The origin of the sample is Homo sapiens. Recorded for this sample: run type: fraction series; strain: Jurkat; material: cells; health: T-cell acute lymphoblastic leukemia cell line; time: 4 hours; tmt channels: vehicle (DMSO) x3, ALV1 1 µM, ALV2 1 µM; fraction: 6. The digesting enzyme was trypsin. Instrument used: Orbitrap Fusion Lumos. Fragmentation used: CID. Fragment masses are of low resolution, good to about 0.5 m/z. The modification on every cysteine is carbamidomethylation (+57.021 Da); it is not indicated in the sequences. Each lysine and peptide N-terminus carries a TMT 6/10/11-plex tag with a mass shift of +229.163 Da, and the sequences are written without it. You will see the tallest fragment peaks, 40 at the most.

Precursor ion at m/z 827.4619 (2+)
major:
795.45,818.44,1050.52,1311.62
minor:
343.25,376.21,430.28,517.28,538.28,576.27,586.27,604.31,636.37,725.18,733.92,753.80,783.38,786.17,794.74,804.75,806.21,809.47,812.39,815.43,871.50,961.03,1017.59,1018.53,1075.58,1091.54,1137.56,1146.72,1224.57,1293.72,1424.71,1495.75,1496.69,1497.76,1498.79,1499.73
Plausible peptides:
  LSSSPGLFGAFSVR 99%
PTMs: only the fixed ones; Precursor error: +0.2 ppm; Explained intensity: 38%; Cleavages seen: 8 of 13; Source protein: Regulation of nuclear pre-mRNA domain-containing protein 2 (RPRD2, Q5VT52); Position in protein: 906-919; Taxon: Homo sapiens; Order not fixed by the main ion series: P5-L7, F11-R14
Peak assignments: 636.37 [y6], 783.38 [y7], 1050.52 [y10], 1137.56 [y11], 1224.57 [y12], 1311.62 [y13], 343.25 [b1], 430.28 [b2], 517.28 [b3], 604.31 [b4], 871.50 [b7], 1018.53 [b8], 1075.58 [b9], 1146.72 [b10], 586.27 [b4-H2O], 576.27 [a4], 818.44 [precursor-H2O^2]